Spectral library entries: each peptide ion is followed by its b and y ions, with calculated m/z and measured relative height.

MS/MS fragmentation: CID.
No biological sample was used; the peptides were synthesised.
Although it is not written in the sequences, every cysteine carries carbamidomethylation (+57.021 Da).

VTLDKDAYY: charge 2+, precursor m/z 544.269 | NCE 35
182.081 ... 340 y1
201.123 ... 260 b2
314.207 ... 10 b3
330.155 ... 20 y5^2+
336.682 ... 20 b6^2+
345.145 ... 170 y2
372.200 ... 20 b7^2+
387.669 ... 20 y6^2+
416.182 ... 20 y3
429.234 ... 300 b4
444.211 ... 140 y7^2+
453.732 ... 70 b8^2+
494.735 ... 170 y8^2+
531.209 ... 40 y4
557.329 ... 20 b5
659.304 ... 70 y5
672.356 ... 30 b6
743.393 ... 210 b7
774.330 ... 260 y6
887.415 ... 899 y7
906.457 ... 999 b8
988.462 ... 80 y8

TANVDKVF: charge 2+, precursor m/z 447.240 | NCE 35
166.086 ... 500 y1
173.092 ... 310 b2
265.155 ... 60 y2
287.135 ... 80 b3
361.198 ... 240 y6^2+
364.701 ... 100 b7^2+
386.203 ... 190 b4
393.250 ... 30 y3
396.716 ... 20 y7^2+
501.230 ... 40 b5
508.277 ... 410 y4
607.345 ... 230 y5
629.325 ... 110 b6
721.388 ... 999 y6
728.394 ... 999 b7
792.425 ... 20 y7

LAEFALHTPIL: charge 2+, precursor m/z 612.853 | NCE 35
185.128 ... 20 b2
314.171 ... 40 b3
342.239 ... 60 y3
443.286 ... 80 y4
461.239 ... 30 b4
490.764 ... 230 b9^2+
520.792 ... 90 y9^2+
532.277 ... 80 b5
547.306 ... 999 b10^2+
556.311 ... 20 y10^2+
580.345 ... 100 y5
645.361 ... 70 b6
693.429 ... 80 y6
764.466 ... 70 y7
782.420 ... 120 b7
883.467 ... 150 b8
911.535 ... 90 y8
980.520 ... 60 b9
1040.578 ... 90 y9
1093.604 ... 210 b10
1111.615 ... 10 y10

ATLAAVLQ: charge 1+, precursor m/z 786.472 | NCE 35
260.160 ... 21 y2
286.176 ... 10 b3
357.213 ... 21 b4
359.229 ... 31 y3
428.250 ... 146 b5
430.266 ... 52 y4
501.303 ... 42 y5
527.319 ... 801 b6
614.387 ... 42 y6
640.403 ... 999 b7

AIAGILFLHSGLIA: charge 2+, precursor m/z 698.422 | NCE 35
203.139 ... 20 y2
313.187 ... 20 b4
316.223 ... 10 y3
426.271 ... 70 b5
460.277 ... 20 y5
468.787 ... 30 b9^2+
512.303 ... 30 b10^2+
539.355 ... 110 b6
540.814 ... 110 b11^2+
542.332 ... 20 y10^2+
570.842 ... 20 y11^2+
597.336 ... 729 y6
606.361 ... 70 y12^2+
653.898 ... 999 b13^2+
686.424 ... 50 b7
710.420 ... 30 y7
799.508 ... 50 b8
857.488 ... 120 y8
936.567 ... 50 b9
970.572 ... 120 y9
1023.599 ... 30 b10
1080.620 ... 60 b11
1083.656 ... 30 y10
1140.678 ... 20 y11
1193.704 ... 430 b12
1211.715 ... 30 y12

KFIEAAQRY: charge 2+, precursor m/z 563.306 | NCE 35
182.081 ... 80 y1
259.652 ... 10 b4^2+
269.143 ... 20 y4^2+
276.171 ... 140 b2
295.171 ... 10 b5^2+
338.182 ... 100 y2
389.255 ... 120 b3
425.725 ... 40 y7^2+
466.241 ... 140 y3
472.769 ... 549 b8^2+
499.259 ... 20 y8^2+
518.297 ... 110 b4
537.278 ... 320 y4
589.334 ... 60 b5
608.315 ... 549 y5
660.372 ... 60 b6
737.358 ... 679 y6
788.430 ... 50 b7
850.442 ... 969 y7
944.531 ... 30 b8
997.510 ... 999 y8